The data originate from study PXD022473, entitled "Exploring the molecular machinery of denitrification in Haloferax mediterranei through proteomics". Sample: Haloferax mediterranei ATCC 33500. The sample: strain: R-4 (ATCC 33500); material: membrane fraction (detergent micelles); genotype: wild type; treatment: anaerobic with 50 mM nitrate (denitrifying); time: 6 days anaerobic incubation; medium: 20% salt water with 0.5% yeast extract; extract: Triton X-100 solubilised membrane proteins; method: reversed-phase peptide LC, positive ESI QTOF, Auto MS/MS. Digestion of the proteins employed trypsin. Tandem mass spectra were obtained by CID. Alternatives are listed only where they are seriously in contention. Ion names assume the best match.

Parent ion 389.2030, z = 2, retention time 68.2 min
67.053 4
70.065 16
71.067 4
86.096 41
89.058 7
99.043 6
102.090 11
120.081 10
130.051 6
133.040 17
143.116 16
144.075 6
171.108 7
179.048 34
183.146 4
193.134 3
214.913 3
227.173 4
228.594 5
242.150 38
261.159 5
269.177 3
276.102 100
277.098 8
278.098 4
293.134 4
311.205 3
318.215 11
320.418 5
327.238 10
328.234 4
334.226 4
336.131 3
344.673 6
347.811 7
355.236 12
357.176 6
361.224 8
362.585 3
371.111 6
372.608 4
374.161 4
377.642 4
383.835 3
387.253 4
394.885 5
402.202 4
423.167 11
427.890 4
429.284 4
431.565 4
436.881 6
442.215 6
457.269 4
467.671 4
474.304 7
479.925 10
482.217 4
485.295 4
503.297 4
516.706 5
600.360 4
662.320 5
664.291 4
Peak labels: 70.065 -> immonium P; 71.067 -> immonium P M+1; 86.096 -> immonium L/I; 120.081 -> immonium F; 143.116 -> a2; 179.048 -> y1; 242.150 -> b3; 261.159 -> internal LF; 276.102 -> y2; 327.238 -> a4; 355.236 -> b4; 423.167 -> y3
Candidate sequences:
- LGALFPC(cam)	favoured
Neutral mass: 776.391 Da